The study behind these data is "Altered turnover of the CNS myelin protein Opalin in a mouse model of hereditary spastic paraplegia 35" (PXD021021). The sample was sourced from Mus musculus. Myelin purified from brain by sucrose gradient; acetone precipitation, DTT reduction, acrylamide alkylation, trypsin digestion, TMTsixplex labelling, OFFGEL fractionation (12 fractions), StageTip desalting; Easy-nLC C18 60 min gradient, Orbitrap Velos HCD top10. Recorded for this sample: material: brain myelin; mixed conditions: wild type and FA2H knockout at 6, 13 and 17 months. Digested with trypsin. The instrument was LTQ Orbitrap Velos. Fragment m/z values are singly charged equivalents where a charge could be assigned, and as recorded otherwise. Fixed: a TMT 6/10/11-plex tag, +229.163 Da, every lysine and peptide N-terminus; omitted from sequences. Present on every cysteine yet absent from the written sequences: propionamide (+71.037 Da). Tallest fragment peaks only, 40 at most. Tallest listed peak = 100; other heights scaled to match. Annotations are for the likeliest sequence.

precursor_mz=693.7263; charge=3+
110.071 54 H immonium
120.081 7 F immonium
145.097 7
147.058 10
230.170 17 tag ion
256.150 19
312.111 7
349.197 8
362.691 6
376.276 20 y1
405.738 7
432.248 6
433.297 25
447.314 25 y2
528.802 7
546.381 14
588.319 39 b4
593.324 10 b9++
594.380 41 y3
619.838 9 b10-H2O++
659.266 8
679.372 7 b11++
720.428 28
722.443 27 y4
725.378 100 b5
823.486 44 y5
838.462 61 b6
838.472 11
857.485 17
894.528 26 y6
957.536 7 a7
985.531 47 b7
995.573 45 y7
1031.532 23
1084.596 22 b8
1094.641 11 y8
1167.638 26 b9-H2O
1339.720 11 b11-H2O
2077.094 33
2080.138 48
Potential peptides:
* SAAEHLFVTATQFAK (0.99)
Calculated monoisotopic mass: 2078.1566 Da; Precursor error: +0.2 ppm; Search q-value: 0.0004; From protein: Rho guanine nucleotide exchange factor 12 (Arhgef12, Q8R4H2); Taxon: Mus musculus; Neutral mass: 2078.157 Da; Order not fixed by the main ion series: S1-E4